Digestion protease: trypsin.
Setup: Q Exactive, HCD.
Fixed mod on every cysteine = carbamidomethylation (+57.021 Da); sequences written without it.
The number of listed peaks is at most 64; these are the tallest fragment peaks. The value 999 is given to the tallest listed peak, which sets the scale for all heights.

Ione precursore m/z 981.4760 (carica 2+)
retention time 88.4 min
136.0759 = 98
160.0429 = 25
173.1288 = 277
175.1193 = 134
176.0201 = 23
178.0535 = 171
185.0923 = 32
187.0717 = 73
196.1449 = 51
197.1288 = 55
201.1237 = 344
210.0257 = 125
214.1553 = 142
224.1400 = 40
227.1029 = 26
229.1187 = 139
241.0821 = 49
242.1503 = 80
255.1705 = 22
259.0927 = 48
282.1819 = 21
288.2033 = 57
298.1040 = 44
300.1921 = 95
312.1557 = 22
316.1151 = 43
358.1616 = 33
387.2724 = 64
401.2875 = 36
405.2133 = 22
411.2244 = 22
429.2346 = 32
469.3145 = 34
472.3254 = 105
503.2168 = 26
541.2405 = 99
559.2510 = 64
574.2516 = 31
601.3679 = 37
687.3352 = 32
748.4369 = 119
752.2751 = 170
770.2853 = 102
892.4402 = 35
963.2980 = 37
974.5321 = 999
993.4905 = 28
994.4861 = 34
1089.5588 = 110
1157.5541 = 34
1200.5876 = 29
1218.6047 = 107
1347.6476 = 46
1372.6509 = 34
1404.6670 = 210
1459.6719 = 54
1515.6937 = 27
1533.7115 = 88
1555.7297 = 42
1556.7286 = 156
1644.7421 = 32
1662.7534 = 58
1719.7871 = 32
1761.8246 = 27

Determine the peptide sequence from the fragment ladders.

The precursor's neutral mass is 1960.937 Da, given m/z 981.4760 and charge 2+.

From a start of water plus a proton (19.018), the y ions read from the C-terminal end:
y1 175.1193: +156.1015 = R
y2 288.2033: +113.0840 = L/I
y3 401.2875: +113.0842 = L/I
y4 472.3254: +71.0379 = A
y5 601.3679: +129.0425 = E
y6 748.4369: +147.0690 = F
y8 974.5321: +226.0952 = a mass that would fit E + P
y9 1089.5588: +115.0267 = D
y10 1218.6047: +129.0459 = E
y11 1347.6476: +129.0429 = E
y12 1404.6670: +57.0194 = G
y13 1533.7115: +129.0445 = E
y14 1662.7534: +129.0419 = E
y15 1761.8246: +99.0712 = V
Interval from the last y ion to the full peptide (MH+): 200.12 = a mass that would fit L/I + S, or T + V

Series: b; read from: N-terminus; start: a proton (1.007):
b2 201.1237: +200.1164 = a mass that would fit L/I + S, or T + V
b3 300.1921: +99.0684 = V
b4 429.2346: +129.0425 = E

The steps fix <200.1164>VEEGEED<226.0952>FEALLR, where a mass stands for residues that they leave open. Each L may be isoleucine.

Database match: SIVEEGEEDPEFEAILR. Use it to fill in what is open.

200.1164: SI, 200.116 by calculation
226.0952: PE, 226.095 by calculation
Its calculated mass is 1960.927 Da, and the precursor gives 1960.937.

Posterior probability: 0.99
Assigned peaks: 175.1193 is y1 +R, 288.2033 is y2 +L, 401.2875 is y3 +I, 472.3254 is y4 +A, 601.3679 is y5 +E, 748.4369 is y6 +F, 974.5321 is y8 +PE, 1089.5588 is y9 +D, 1218.6047 is y10 +E, 1347.6476 is y11 +E, 1404.6670 is y12 +G, 1533.7115 is y13 +E, 1662.7534 is y14 +E, 1761.8246 is y15 +V, 201.1237 is b2 +SI, 300.1921 is b3 +V, 429.2346 is b4 +E, 1200.5876 is y10-H2O, 1515.6937 is y13-H2O, 1644.7421 is y14-H2O, 282.1819 is b3-H2O, 411.2244 is b4-H2O, 173.1288 is a2, 187.0717 is internal-EG, 227.1029 is internal-PE, 229.1187 is internal-VE, 241.0821 is internal-EE-H2O, 259.0927 is internal-EE, 298.1040 is internal-EEG-H2O, 316.1151 is internal-EEG, 358.1616 is internal-VEE, 503.2168 is internal-PEFE, 574.2516 is internal-PEFEA, 687.3352 is internal-PEFEAI